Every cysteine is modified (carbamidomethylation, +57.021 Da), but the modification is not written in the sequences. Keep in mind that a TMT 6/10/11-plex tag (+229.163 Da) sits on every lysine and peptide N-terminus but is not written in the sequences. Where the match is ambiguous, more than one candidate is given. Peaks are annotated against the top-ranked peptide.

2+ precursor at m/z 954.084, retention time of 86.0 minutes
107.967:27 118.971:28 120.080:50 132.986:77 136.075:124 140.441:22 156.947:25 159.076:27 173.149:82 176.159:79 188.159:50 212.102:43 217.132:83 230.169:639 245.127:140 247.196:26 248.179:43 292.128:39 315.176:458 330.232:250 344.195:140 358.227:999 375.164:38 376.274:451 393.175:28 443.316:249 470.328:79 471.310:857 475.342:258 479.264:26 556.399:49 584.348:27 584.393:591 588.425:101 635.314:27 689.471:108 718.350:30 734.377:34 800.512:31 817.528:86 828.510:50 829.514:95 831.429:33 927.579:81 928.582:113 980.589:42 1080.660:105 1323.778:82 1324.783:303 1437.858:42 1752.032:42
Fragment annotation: 376.274 -> y1 +K, 475.342 -> y2 +V, 588.425 -> y3 +I, 689.471 -> y4 +T, 817.528 -> y5 +Q, 980.589 -> y6 +Y, 1323.778 -> y9 +PFV, 358.227 -> b1 +Q, 471.310 -> b2 +I, 584.393 -> b3 +L, 828.510 -> b5 +PF, 927.579 -> b6 +V, 330.232 -> a1, 443.316 -> a2, 556.399 -> a3, 217.132 -> int(PF-28), 245.127 -> int(PF), 292.128 -> int(YQ), 344.195 -> int(PFV), 375.164 -> int(YQT-18), 393.175 -> int(YQT), 635.314 -> int(PFVYQ), 120.080 -> immonium F, 136.075 -> immonium Y, 230.169 -> whole tag
Proposed sequence: QILPFVYQTIVK (near certain, 99%)
Formula: C87[13C]8H153N17[15N]2O21
Calculated mass: 1906.1698 Da
Matched intensity: 74%
Species: Mus musculus

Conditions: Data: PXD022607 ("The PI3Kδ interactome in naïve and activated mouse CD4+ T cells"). In terms of species, the sample is from Mus musculus. The sample: material: CD4+ T cell blasts; extract: streptavidin affinity purification; mixed: p110δ-AviTag vs control pull-down, unstimulated vs TCR-stimulated. The digestion used trypsin. Spectra were acquired by HCD fragmentation; the instrument was Q Exactive Plus.